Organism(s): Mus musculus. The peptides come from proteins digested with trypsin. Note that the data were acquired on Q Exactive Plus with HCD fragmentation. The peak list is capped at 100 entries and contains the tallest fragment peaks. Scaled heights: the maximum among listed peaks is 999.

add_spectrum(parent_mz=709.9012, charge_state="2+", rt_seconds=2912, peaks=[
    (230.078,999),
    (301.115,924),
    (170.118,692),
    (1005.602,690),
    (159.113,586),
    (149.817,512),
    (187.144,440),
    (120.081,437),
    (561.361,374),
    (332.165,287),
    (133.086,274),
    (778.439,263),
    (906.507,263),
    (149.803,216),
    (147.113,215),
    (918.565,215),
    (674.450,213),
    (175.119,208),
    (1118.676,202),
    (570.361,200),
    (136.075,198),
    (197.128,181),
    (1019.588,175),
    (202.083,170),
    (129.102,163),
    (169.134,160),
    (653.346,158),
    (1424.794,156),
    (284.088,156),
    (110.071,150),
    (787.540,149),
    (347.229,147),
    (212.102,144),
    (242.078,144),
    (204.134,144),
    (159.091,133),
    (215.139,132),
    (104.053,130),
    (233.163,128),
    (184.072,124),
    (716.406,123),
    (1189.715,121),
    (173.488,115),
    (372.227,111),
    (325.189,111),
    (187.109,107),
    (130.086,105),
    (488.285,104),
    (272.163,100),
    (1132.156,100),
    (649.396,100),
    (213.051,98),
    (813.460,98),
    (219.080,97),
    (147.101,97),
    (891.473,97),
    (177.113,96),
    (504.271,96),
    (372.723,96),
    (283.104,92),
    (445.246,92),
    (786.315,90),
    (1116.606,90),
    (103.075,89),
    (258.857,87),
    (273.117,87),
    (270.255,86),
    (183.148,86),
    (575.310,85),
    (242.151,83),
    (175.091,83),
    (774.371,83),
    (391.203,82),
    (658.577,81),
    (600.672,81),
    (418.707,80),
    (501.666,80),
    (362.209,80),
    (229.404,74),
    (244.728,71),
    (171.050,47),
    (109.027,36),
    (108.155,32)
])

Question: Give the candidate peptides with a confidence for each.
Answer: NDALSMIIK[+86.0368]SLK
Probability correct: 0.90
Other candidates: none in contention

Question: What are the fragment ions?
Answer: b2 = 230.078; b3 = 301.115; y8 = 1005.602; y4 = 561.361; int. LSM = 332.165; y1 = 147.113; y7 = 918.565; y5 = 674.450; y9 = 1118.676; a2 = 202.083; y1-H2O = 129.102; b3-NH3 = 284.088; y6 = 787.540; y3 = 347.229; imm M = 104.053; y10 = 1189.715; y1-NH3 = 130.086; int. ALS = 272.163; b2-NH3 = 213.051; b3-H2O = 283.104; int. LSMI = 445.246; a3 = 273.117

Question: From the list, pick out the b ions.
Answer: b2 and b3.